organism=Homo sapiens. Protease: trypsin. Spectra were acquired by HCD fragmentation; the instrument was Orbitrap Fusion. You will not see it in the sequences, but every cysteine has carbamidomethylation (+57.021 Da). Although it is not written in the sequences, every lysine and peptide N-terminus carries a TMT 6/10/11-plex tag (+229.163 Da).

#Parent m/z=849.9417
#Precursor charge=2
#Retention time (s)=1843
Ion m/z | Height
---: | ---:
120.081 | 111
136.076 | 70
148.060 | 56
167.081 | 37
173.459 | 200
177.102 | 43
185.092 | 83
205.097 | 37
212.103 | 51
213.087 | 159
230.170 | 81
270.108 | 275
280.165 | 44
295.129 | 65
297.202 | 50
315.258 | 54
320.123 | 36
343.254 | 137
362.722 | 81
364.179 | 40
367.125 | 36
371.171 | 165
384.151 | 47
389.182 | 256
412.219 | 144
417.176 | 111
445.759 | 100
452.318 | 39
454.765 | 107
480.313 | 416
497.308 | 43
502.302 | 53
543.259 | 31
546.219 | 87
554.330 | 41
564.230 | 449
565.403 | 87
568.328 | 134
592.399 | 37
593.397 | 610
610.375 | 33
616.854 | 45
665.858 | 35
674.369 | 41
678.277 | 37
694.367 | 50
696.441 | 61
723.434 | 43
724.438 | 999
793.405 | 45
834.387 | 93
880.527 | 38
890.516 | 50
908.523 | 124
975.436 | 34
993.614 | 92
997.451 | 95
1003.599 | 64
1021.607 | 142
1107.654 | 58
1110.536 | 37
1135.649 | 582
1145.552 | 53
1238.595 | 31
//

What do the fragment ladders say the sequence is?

A precursor at m/z 849.9417 with charge 2+ means a neutral mass of 1697.869 Da.

y-ion ladder, read starting at the C-terminus, from H2O plus a proton (19.018):
y1 148.060: +129.042 = E
y2 295.129: +147.069 = F
y(n) 564.230: +269.101 = a gap of unknown composition
y(n) 678.277: +114.047 = N
y(n) 975.436: +297.159 = a gap of unknown composition
The whole peptide (MH+) lies 723.44 above the last y ion, matching a gap of unknown composition

b series, N-terminal end first, starting from the mass of a proton (1.007):
b1 343.254: +342.247 = L/I with the terminal +229.16
b2 480.313: +137.059 = H
b3 593.397: +113.084 = L/I
b4 724.438: +131.041 = M
b6 908.523: +184.085 = a gap (could be P + S, in either order)
b7 1021.607: +113.084 = L/I
b8 1135.649: +114.042 = N

So far the sequence reads LHLM<184.085>LN<269.101>FE, with masses in place of the unread parts. Mass does not tell L from I, so L stands for either.

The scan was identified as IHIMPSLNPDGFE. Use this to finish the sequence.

PS weighs 184.085, for the gap of 184.085.
PDG weighs 269.101, for the gap of 269.101.
Its calculated mass is 1697.865 Da, and the precursor gives 1697.869.

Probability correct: 99%
Peaks accounted for: b4 (724.438), b3 (593.397), b8 (1135.649), y5 (564.230), b2 (480.313), internal PDG (270.108), internal PD (213.087), internal PSLN (412.219), b7 (1021.607), b1 (343.254), b8++ (568.328), b6 (908.523), internal PDGF (417.176), imm(F) (120.081), b6++ (454.765), b6-H2O++ (445.759), a7 (993.614), a3 (565.403), y5-H2O (546.219), internal PS (185.092), whole tag (230.170), y2 (295.129), b7-H2O (1003.599), a4 (696.441), a8 (1107.654), y1 (148.060), a1 (315.258), b7-H2O++ (502.302), internal NP (212.103), b6-H2O (890.516), b11-NH3++ (694.367), internal NPDG (384.151), b9++ (616.854), internal GF-CO (177.102), b10++ (674.369), a2 (452.318), a6 (880.527), y6 (678.277), internal GF (205.097), internal PS-H2O (167.081), internal DGF (320.123), b10-NH3++ (665.858), y9 (975.436)